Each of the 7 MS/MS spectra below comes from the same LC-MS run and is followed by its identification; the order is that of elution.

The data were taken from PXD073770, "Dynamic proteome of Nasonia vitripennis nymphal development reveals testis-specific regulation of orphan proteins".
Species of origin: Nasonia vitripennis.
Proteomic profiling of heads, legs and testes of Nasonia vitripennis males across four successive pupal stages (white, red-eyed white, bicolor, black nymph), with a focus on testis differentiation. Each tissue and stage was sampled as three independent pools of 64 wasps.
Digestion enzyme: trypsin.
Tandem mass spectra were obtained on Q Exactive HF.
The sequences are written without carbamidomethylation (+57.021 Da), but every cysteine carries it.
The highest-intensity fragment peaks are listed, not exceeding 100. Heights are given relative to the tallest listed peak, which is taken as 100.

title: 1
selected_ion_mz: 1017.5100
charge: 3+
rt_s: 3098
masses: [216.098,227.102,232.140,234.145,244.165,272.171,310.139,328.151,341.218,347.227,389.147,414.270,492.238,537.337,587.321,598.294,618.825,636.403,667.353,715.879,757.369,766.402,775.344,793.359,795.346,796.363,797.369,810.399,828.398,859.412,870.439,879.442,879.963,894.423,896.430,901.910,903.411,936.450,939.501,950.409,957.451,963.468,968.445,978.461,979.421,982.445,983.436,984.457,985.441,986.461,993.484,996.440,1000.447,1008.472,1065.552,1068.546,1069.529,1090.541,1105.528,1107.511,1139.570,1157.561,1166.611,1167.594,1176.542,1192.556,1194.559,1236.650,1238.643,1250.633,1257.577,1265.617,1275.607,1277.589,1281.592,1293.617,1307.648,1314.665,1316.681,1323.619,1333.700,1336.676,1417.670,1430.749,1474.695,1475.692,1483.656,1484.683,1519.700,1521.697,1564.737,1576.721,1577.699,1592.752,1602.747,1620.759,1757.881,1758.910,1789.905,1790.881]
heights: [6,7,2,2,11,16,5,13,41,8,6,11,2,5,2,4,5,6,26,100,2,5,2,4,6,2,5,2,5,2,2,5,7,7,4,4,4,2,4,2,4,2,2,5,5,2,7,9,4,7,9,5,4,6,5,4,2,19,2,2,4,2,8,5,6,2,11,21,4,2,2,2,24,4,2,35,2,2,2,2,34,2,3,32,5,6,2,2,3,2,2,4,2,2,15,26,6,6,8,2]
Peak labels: 244.165 y2+, 341.218 y3+, 537.337 y5+, 636.403 y6+, 939.501 y9+, 1068.546 y10+, 1236.650 y12+, 618.825 y12++, 1333.700 y13+, 667.353 y13++, 1430.749 y14+, 715.879 y14++, 766.402 y15++, 1757.881 y17+, 879.442 y17++, 1250.633 y24++, 793.359 b8+, 979.421 b10+, 1107.511 b11+, 1194.559 b12+, 1293.617 b13+, 1519.700 b15+, 1620.759 b16+, 859.412 b17++, 1257.577 b25++, 1316.681 y13-NH3+, 870.439 y17-H2O++, 775.344 b8-H2O+, 1176.542 b12-H2O+, 1275.607 b13-H2O+, 1602.747 b16-H2O+, 1265.617 a13+, 1592.752 a16+, 227.102 int(PE), 310.139 int(PET-H2O), 328.151 int(PET)
Candidate peptides:
1) TSSSTSLEADKSVPETPPPAETSDVPVPPK: near certain
Formula: C131H212N32O51; Intensity explained: 62%

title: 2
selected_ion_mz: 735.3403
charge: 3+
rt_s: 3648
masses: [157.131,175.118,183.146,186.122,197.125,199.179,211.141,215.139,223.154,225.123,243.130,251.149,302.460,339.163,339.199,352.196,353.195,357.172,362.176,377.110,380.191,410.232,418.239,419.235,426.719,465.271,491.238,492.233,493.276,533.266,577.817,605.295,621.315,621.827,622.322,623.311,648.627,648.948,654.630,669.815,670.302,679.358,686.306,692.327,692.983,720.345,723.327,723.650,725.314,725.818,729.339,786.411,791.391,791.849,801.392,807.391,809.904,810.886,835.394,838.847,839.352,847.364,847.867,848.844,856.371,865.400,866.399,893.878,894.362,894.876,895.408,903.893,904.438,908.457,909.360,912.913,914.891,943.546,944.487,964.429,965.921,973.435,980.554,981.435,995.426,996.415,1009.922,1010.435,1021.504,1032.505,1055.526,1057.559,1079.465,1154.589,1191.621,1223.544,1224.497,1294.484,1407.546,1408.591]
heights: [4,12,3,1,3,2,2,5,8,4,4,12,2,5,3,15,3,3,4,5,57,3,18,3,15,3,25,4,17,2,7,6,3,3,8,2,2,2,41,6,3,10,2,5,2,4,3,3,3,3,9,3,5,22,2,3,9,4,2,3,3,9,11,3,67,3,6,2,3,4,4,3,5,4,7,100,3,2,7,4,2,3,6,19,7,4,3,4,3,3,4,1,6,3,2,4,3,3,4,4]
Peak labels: 175.118 y1+, 418.239 y4+, 533.266 y5+, 426.719 y7++, 491.238 y8++, 605.295 y10++, 669.815 y11++, 791.849 y13++, 856.371 y14++, 912.913 y15++, 981.435 y16++, 654.630 y16+++, 692.327 y17+++, 243.130 b2+, 380.191 b3+, 493.276 b4+, 622.322 b5+, 995.426 b8+, 1223.544 b10+, 965.921 b16++, 835.394 y7-NH3+, 1079.465 y9-NH3+, 725.818 y12-NH3++, 847.364 y14-H2O++, 225.123 b2-H2O+, 215.139 a2+, 352.196 a3+, 729.339 prec-H2O+++, 223.154 int(LH-CO), 251.149 int(LH), 847.867 y14-H2O++ iso1
Candidate peptides:
1) [+42.0106]-SLHLEDEEIDEYRDGSVR: near certain
Formula: C92H142N26O37; Intensity explained: 68%

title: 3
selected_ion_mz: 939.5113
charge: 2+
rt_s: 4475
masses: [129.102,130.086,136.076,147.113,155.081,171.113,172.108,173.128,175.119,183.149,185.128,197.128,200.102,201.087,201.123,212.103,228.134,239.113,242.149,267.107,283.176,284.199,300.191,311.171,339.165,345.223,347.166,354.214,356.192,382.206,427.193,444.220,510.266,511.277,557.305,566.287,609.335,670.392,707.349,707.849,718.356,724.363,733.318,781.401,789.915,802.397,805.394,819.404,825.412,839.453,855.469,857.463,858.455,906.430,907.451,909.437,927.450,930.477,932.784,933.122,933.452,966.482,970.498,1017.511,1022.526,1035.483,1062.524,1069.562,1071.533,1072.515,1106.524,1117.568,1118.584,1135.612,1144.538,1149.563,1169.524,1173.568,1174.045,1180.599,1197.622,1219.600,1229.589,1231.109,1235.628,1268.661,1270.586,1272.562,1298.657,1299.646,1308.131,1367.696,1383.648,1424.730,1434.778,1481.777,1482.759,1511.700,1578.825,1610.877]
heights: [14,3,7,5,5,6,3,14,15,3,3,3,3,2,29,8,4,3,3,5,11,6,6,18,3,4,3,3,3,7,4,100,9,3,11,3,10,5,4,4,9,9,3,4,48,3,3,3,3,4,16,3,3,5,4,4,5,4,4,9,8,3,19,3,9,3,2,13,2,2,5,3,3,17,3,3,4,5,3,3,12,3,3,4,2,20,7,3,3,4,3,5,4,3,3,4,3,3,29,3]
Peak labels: 175.119 y1+, 347.166 y3+, 444.220 y4+, 557.305 y5+, 670.392 y6+, 855.469 y8+, 970.498 y9+, 1069.562 y10+, 1197.622 y11+, 1268.661 y12+, 1481.777 y15+, 1578.825 y16+, 789.915 y16++, 839.453 y17++, 201.123 b2+, 300.191 b3+, 427.193 y4-NH3+, 1180.599 y11-NH3+, 781.401 y16-NH3++, 173.128 a2+, 155.081 int(PG), 171.113 int(VA), 172.108 int(AQ-CO), 197.128 int(VP), 200.102 int(AQ), 212.103 int(PGG), 228.134 int(QV), 242.149 int(QL), 311.171 int(VPGG), 356.192 int(GVAQ), 382.206 int(PGGVA), 510.266 int(PGGVAQ)
Candidate peptides:
1) SLVPGGVAQVDGQLIPGDR: near certain
Formula: C81H136N24O27; Intensity explained: 59%

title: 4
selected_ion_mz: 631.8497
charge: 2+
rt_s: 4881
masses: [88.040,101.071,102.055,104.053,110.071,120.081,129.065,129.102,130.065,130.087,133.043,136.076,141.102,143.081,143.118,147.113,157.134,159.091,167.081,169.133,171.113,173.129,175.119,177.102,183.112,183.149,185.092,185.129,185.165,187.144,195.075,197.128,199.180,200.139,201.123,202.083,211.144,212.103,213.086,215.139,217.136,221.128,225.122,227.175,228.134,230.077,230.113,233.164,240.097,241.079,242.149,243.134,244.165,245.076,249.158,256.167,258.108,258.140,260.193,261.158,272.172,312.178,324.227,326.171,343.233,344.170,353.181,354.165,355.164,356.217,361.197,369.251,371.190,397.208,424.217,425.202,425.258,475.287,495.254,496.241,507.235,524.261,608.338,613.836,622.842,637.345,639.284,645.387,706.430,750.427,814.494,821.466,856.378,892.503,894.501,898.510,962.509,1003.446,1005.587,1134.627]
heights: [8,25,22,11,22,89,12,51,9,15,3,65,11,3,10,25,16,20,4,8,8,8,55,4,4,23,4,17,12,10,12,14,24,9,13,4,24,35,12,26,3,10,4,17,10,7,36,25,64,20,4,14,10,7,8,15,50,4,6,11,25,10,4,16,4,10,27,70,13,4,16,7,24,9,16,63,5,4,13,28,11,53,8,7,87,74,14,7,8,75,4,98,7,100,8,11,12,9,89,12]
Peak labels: 175.119 y1+, 361.197 y2+, 524.261 y3+, 637.345 y4+, 750.427 y5+, 821.466 y6+, 892.503 y7+, 1005.587 y8+, 1134.627 y9+, 258.108 b2+, 371.190 b3+, 344.170 y2-NH3+, 507.235 y3-NH3+, 240.097 b2-H2O+, 241.079 b2-NH3+, 353.181 b3-H2O+, 354.165 b3-NH3+, 424.217 b4-H2O+, 425.202 b4-NH3+, 495.254 b5-H2O+, 496.241 b5-NH3+, 608.338 b6-H2O+, 101.071 a1+, 230.113 a2+, 622.842 prec-H2O++, 143.081 int(AA), 157.134 int(LA-CO), 185.129 int(LA), 199.180 int(LI-CO), 215.139 int(EL-CO), 225.122 int(EL-H2O), 227.175 int(LI), 243.134 int(EL), 256.167 int(LAA), 369.251 int(LAAL), 102.055 immonium E, 136.076 immonium Y, 159.091 immonium W
Candidate peptides:
1) QELAALIYWR: near certain
Formula: C60H91N15O15; Intensity explained: 64%

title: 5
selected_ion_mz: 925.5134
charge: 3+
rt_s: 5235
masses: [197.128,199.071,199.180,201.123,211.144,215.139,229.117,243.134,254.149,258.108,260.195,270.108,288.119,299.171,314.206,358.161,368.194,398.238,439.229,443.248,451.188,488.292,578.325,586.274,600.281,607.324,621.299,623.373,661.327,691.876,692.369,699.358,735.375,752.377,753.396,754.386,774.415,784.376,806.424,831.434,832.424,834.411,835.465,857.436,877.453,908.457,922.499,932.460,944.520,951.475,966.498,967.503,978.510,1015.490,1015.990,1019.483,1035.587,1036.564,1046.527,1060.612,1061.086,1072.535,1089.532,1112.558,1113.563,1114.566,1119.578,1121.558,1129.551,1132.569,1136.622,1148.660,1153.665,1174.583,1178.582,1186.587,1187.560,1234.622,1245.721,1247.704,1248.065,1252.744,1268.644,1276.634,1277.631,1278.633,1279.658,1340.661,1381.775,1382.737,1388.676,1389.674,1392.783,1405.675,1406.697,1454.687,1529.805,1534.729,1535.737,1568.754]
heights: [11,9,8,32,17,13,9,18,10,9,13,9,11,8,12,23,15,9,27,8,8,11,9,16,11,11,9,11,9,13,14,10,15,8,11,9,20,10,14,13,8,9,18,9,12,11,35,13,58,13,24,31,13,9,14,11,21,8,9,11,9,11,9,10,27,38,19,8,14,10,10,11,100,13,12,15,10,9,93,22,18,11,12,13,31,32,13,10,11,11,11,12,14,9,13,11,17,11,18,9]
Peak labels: 260.195 y2+, 578.325 y5+, 835.465 y8+, 922.499 y9+, 1035.587 y10+, 1148.660 y11+, 1245.721 y12+, 623.373 y12++, 1392.783 y13+, 621.299 b6+, 831.434 b8+, 944.520 b9+, 1382.737 b14+, 691.876 b14++, 1529.805 b15+, 254.149 int(PVG), 314.206 int(LIS), 368.194 int(PVGN), 439.229 int(PVGNA), 661.327 int(PHDTPI)
Candidate peptides:
1) GIPHDTPIIPVGNAFPLISGSIGNFIK: very likely
Formula: C130H204N32O35; Intensity explained: 26%

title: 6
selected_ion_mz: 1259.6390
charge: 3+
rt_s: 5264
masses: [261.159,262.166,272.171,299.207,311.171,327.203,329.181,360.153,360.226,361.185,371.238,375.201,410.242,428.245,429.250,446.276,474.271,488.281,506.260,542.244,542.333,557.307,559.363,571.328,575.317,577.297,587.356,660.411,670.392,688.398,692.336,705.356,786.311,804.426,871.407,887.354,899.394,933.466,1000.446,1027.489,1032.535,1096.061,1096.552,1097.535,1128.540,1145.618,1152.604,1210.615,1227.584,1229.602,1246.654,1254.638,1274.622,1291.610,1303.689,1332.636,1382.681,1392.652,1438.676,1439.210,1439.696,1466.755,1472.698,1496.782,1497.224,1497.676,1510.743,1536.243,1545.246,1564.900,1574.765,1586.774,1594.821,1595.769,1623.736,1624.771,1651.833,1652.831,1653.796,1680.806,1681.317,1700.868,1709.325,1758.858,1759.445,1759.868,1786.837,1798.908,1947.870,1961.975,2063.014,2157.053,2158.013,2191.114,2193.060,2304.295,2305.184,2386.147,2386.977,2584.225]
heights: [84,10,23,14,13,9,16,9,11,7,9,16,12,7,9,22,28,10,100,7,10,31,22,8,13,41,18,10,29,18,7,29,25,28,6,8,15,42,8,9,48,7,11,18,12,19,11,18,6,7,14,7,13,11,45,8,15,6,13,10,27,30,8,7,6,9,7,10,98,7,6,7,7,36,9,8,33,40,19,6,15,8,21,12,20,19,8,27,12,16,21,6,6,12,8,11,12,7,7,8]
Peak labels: 506.260 y4+, 577.297 y5+, 705.356 y6+, 804.426 y7+, 933.466 y8+, 1032.535 y9+, 1145.618 y10+, 1246.654 y11+, 1303.689 y12+, 1466.755 y13+, 1594.821 y14+, 1651.833 y15+, 1798.908 y16+, 1961.975 y17+, 2063.014 y18+, 2191.114 y19+, 1096.061 y19++, 1152.604 y20++, 1274.622 y22++, 1382.681 y24++, 1439.210 y25++, 1545.246 y27++, 1595.769 y28++, 1680.806 y30++, 1709.325 y31++, 1758.858 y32++, 261.159 b2+, 360.226 b3+, 474.271 b5+, 587.356 b6+, 688.398 b7+, 1586.774 b15+, 1536.243 y27-H2O++, 670.392 b7-H2O+, 446.276 a5+, 559.363 a6+, 660.411 a7+, 327.203 int(VGGL), 329.181 int(GGLT), 360.153 int(PFD), 361.185 int(FVGG), 542.244 int(PDITD), 1652.831 y15+ iso1, 1681.317 y30++ iso1
Candidate peptides:
1) IFVGGLTPDITDEDIKTYFGQYGTIVEVQAPFDK: near certain
Formula: C175H262N38O55; Intensity explained: 64%

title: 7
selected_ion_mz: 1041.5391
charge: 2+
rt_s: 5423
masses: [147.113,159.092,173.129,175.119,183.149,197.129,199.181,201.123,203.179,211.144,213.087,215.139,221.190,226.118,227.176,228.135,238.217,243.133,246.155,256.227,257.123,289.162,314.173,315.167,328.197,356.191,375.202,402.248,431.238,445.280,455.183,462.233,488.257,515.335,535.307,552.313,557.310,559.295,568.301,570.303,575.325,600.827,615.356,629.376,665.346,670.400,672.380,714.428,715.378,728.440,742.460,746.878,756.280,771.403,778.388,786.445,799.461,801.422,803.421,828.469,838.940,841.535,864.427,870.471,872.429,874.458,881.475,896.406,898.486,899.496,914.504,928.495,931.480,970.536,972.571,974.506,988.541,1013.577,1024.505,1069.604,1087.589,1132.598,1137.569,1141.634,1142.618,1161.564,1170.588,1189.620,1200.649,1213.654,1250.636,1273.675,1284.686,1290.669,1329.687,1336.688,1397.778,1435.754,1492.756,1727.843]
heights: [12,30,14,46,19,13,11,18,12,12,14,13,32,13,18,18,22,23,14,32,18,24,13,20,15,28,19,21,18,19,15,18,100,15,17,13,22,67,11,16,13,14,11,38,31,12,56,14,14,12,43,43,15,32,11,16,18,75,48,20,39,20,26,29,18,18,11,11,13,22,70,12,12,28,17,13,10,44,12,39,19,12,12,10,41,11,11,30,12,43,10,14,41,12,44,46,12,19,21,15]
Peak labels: 175.119 y1+, 799.461 y7+, 1132.598 y10+, 1189.620 y11+, 1336.688 y12+, 1435.754 y13+, 243.133 b2+, 314.173 b3+, 215.139 a2+, 159.092 immonium W
Candidate peptides:
1) IEAFWVFGGFEAPIETIR: very likely
Formula: C101H144N22O26; Intensity explained: 11%